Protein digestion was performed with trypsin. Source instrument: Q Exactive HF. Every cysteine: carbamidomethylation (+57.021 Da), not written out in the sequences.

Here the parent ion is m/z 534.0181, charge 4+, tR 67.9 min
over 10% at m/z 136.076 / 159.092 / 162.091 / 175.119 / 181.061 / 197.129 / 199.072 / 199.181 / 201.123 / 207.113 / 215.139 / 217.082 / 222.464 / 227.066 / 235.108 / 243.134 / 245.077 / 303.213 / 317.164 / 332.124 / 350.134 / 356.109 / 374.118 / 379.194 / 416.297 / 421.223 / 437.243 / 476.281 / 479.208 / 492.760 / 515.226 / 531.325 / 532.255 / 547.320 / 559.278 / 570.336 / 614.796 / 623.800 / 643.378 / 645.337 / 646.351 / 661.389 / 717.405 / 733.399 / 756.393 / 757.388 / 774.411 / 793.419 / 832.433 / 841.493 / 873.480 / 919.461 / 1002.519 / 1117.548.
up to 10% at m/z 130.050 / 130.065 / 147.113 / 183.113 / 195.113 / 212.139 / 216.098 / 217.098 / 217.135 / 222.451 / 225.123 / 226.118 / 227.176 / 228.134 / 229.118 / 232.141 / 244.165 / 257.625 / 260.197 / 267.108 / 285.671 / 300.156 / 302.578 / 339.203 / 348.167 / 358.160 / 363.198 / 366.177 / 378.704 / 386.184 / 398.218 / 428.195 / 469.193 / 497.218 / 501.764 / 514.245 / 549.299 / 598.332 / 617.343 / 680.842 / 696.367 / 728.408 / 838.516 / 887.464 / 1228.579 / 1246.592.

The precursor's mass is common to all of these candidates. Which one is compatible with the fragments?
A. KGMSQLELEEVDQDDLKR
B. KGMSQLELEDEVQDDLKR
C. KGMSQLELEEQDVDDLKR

B
Matched b and y ion counts: 14 for A, 18 for B and 13 for C.

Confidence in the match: 99%
Fragment ions: 175.119 = y1; 257.625 = b5-H2O(2+); 303.213 = y2; 317.164 = b3; 356.109 = int EDE-H2O; 358.160 = int LED; 374.118 = int EDE; 378.704 = y6-H2O(2+); 379.194 = y6-NH3(2+); 386.184 = b4-H2O; 416.297 = y3; 437.243 = y7(2+); 492.760 = y8-H2O(2+); 501.764 = y8(2+); 514.245 = b5-H2O; 515.226 = b5-NH3; 531.325 = y4; 532.255 = b5; 559.278 = y9(2+); 614.796 = y10-H2O(2+); 617.343 = a6; 623.800 = y10(2+); 645.337 = b6; 646.351 = y5; 756.393 = y6-H2O; 757.388 = y6-NH3; 774.411 = y6; 873.480 = y7; 887.464 = b8; 1002.519 = y8; 1117.548 = y9; 1228.579 = y10-H2O; 1246.592 = y10
Probable co-eluting peptide: KTGGISVYPFTSSVR/3 at m/z 533.62, with 549.299 = y5; 643.378 = b7; 696.367 = y6; 793.419 = y7